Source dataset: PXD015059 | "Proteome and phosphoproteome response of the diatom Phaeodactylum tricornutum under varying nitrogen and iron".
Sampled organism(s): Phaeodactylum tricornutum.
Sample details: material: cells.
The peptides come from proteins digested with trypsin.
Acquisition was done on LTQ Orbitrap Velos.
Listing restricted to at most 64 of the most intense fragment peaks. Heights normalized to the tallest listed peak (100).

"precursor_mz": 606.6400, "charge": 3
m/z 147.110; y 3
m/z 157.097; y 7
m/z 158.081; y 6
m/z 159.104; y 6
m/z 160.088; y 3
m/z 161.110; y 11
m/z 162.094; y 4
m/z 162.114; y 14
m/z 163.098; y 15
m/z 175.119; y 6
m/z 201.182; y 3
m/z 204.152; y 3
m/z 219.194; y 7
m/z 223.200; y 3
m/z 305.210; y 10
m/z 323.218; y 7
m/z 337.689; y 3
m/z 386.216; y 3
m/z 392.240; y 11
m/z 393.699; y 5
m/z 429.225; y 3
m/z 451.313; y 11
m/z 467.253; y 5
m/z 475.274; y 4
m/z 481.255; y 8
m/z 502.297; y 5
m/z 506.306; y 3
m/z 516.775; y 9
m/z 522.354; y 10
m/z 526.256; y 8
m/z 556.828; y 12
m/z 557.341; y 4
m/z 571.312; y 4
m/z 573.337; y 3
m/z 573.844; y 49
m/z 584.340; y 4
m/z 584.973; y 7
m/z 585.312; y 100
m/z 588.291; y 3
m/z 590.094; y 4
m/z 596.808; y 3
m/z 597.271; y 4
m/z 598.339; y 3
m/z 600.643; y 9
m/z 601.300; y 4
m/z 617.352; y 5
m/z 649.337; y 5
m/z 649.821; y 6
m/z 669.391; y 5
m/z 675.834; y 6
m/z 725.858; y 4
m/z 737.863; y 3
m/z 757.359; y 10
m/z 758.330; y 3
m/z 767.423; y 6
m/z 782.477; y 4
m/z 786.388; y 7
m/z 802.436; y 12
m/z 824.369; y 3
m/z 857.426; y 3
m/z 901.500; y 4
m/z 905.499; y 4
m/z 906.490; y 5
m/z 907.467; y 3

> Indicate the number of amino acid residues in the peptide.
13 residues.

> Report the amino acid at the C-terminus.
R, arginine.

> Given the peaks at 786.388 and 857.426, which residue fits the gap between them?
Difference 71.038, in line with alanine (A) (residue mass 71.037).

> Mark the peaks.
y1 +R	175.119
y5	649.337
y6 +H	786.388
y6 2+	393.699
y7 +A	857.426
y7 2+	429.225
y9 2+ +GH	526.256
y12 2+ +GLE	675.834
b4	767.423
b6 2+ +GH	481.255
b7 2+ +A	516.775
b8 2+ +H	585.312
b9 2+ +E	649.821
prec-H2O 3+	600.643
cleaved tag	305.210

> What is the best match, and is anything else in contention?
[+304.2054]-YGLEGHAHEVVM[+15.9949]R
How sure: 0.90

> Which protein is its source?
ABC transporter domain-containing protein (PHATRDRAFT_51174, B7G8Y2), residues 479 to 491.

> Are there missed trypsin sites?
None present.